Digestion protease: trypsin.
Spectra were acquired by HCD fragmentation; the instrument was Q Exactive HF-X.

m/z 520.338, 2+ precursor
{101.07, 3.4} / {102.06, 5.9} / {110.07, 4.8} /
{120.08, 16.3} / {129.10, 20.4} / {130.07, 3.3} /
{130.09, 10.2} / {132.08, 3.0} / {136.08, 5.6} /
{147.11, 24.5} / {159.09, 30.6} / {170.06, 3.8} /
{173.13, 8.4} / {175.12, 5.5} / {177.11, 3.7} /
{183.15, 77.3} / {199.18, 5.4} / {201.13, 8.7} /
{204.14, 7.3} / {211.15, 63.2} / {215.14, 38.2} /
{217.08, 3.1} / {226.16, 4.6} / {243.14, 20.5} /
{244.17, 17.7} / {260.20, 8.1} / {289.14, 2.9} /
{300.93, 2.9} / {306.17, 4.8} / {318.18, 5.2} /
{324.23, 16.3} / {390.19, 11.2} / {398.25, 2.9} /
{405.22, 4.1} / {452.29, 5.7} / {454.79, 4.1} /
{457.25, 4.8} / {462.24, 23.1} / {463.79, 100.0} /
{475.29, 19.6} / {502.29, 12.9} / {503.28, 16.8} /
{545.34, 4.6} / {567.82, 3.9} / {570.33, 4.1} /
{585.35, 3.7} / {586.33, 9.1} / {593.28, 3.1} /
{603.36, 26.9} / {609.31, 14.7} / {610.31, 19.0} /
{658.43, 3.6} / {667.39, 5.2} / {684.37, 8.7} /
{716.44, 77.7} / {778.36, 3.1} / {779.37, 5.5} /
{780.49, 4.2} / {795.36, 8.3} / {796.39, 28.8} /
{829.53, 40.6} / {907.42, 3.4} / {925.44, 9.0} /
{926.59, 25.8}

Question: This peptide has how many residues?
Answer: It contains 10 residues.

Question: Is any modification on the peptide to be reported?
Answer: None to report.

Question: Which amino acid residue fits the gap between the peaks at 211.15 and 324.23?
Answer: The observed gap, 113.08, agrees with the residue mass of leucine or isoleucine (L/I), 113.08.

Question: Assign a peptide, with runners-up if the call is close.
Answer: IPIIQGSALK, probability 99%

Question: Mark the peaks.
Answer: y1 (147.11); y2 (260.20); y5 (475.29); y6 (603.36); y7 (716.44); y8 (829.53); y9 (926.59); y9++ (463.79); b2 (211.15); b3 (324.23); y1-H2O (129.10); y1-NH3 (130.09); y6-H2O (585.35); y6-NH3 (586.33); y9-H2O++ (454.79); a2 (183.15); internal PIIQ (452.29); Q immonium (101.07)